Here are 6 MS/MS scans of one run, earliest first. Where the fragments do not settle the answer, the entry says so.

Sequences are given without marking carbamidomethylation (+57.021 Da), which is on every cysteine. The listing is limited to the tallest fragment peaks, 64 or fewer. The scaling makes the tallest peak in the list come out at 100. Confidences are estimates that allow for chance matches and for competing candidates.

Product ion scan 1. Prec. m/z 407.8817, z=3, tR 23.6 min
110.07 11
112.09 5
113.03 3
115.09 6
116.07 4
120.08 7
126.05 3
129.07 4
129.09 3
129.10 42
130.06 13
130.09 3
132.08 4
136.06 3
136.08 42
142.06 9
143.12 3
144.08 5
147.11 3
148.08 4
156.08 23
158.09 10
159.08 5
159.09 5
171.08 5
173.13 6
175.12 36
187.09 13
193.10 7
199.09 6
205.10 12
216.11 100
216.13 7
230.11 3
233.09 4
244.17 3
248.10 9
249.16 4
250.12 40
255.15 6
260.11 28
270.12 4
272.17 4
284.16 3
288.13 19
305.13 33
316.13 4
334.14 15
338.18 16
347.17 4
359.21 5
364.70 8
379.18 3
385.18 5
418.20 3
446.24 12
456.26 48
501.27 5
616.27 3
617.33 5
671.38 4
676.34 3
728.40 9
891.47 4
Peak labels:
  175.12 y1 +R
  272.17 y2 +P
  359.21 y3 +S
  456.26 y4 +P
  671.38 y6 +SK
  728.40 y7 +G
  364.70 y7(2+)
  891.47 y8 +Y
  446.24 y8(2+)
  158.09 y1-NH3
  255.15 y2-NH3
  284.16 y5-NH3(2+)
  112.09 imm(R-NH3)
  136.08 imm(Y)
Leading candidate: ESIYGSKPSPR with an M+1 precursor
Estimated confidence: 99%
Modifications: none; Intensity explained: 27%

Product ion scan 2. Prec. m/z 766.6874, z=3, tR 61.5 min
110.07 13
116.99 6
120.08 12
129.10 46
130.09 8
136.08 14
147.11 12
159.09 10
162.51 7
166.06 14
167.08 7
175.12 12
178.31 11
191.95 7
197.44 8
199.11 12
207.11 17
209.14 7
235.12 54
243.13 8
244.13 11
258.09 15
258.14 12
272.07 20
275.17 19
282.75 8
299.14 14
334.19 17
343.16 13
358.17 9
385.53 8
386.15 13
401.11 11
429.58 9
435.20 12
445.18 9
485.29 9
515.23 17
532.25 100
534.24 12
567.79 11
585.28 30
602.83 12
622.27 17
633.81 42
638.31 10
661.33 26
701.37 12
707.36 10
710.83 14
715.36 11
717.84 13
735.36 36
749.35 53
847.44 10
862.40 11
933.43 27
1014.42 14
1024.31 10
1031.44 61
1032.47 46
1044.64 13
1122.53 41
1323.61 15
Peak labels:
  147.11 y1 +K
  275.17 y2 +Q
  435.20 y3 +C
  532.25 y4 +P
  933.43 y7 +CQI
  585.28 y9(2+) +HV
  633.81 y10(2+) +P
  358.17 b3 +KND
  1031.44 b9
  129.10 y1-H2O
  130.09 y1-NH3
  258.14 y2-NH3
  515.23 y4-NH3
  1014.42 b9-NH3
  343.16 internal-NDL
  386.15 internal-PCQ
  622.27 internal-PHVCQ
  735.36 internal-PHVCQI
  110.07 imm(H)
  159.09 imm(W)
Leading candidate: KNDLSGDWDPHVCQIPCQK with an M+1 precursor
Estimated confidence: 90%
Modifications: only the fixed ones; Intensity explained: 44%

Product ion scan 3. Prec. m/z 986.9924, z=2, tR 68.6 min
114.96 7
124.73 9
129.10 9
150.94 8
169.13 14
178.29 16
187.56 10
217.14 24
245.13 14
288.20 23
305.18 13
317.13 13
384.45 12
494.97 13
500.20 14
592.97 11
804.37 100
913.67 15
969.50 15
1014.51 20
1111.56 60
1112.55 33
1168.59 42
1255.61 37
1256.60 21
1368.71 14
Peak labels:
  305.18 y3 +SAK
  804.37 y8
  1014.51 y10 +PL
  1111.56 y11 +P
  1255.61 y13 +SG
  1368.71 y14 +L
  245.13 b2 +LM
  1168.59 b12
  129.10 y1-H2O
  217.14 a2
  317.13 internal-MGQ
  500.20 internal-PTDAD
Leading candidate: LMGQSSLSGPPLPTDADSAK with an M+1 precursor
Estimated confidence: 90%
Modifications: none; Intensity explained: 64%

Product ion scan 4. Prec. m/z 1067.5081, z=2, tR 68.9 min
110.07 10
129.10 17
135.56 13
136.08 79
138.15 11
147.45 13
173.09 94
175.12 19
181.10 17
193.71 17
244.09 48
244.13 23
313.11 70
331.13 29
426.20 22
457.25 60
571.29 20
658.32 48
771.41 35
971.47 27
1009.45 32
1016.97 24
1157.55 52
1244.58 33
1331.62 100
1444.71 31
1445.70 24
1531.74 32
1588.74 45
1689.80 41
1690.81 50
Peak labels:
  175.12 y1 +R
  457.25 y4 +PQG
  571.29 y5 +N
  658.32 y6 +S
  771.41 y7 +I
  971.47 y9 +AE
  1157.55 y11 +GE
  1244.58 y12 +S
  1331.62 y13 +S
  1444.71 y14 +L
  1531.74 y15 +S
  1588.74 y16 +G
  1689.80 y17 +T
  244.09 b2 +DQ
  331.13 b3 +S
  313.11 b3-H2O
  426.20 b4-H2O
  1690.81 y17 M+1
Leading candidate: DQSITGSLSSGEAEISNPQGR with an M+1 precursor
Estimated confidence: 99%
Modifications: none; Intensity explained: 67%

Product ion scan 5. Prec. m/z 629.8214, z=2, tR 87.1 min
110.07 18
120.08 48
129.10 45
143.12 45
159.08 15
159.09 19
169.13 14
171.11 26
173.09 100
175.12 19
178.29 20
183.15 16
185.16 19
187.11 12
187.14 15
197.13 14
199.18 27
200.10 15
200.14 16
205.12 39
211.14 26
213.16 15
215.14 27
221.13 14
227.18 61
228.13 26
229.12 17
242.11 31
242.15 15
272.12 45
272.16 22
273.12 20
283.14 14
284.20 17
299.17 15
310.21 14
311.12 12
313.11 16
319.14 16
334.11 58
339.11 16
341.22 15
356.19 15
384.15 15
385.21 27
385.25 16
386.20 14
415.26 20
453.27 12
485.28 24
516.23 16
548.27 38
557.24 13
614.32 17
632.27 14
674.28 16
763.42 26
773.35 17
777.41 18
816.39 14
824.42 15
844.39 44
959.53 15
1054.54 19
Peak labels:
  205.12 y2 +VS
  415.26 y4 +PL
  171.11 b2 +GI
  284.20 b3 +L
  773.35 b7
  844.39 b8 +A
  1054.54 b10 +PL
  187.11 y2-H2O
  143.12 a2
  816.39 a8
Leading candidate: GILDVCDAPLVS
Estimated confidence: 60%

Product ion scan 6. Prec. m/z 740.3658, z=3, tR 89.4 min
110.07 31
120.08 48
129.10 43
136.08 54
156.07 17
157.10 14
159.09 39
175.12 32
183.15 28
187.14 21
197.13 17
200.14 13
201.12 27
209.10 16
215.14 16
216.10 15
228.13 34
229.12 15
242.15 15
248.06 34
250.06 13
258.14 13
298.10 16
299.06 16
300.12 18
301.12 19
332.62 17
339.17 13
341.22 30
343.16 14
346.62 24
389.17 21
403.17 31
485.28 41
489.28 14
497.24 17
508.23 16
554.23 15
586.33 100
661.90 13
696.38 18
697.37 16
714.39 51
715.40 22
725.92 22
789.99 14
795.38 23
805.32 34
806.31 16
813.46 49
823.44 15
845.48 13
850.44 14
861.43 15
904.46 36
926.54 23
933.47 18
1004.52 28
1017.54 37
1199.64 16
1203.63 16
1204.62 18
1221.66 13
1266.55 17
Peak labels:
  904.46 y8
  1017.54 y9 +L
  1203.63 y10 +W
  298.10 b2 +HC
  346.62 b5(2+) +PHC
  805.32 b6 +I
  403.17 b6(2+)
  508.23 b8(2+) +PL
  129.10 y1-H2O
  258.14 y2-H2O
  110.07 imm(H)
  159.09 imm(W)
  1204.62 y10 M+1
Leading candidate: HCPHCIPLWLSLADLEEK with an M+1 precursor
Estimated confidence: 90%
Modifications: only the fixed ones; Intensity explained: 23%

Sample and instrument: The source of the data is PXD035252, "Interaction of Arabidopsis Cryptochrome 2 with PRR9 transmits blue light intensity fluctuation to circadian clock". Taxon: Arabidopsis thaliana. The study asks how blue light intensity reaches the Arabidopsis circadian clock, showing that CRY2 binds the clock protein PRR9 and limits its phosphorylation. Immunoprecipitation-mass spectrometry of PRR9-GFP from blue-light-exposed transgenic seedlings, in biological replicates, was used to map in vivo PRR9 phosphorylation sites. Sample conditions: genotype: PRR9:PRR9-GFP transgenic; material: seedlings; treatment: blue light 40 µmol m-2 s-1; time: 5 h blue light from ZT0 (ZT5); medium: MS medium with 3% sucrose; extract: GFP-Trap immunoprecipitation of PRR9-GFP, on-bead trypsin digest. Protease used: trypsin. Run on Orbitrap Fusion Lumos, fragmented with HCD.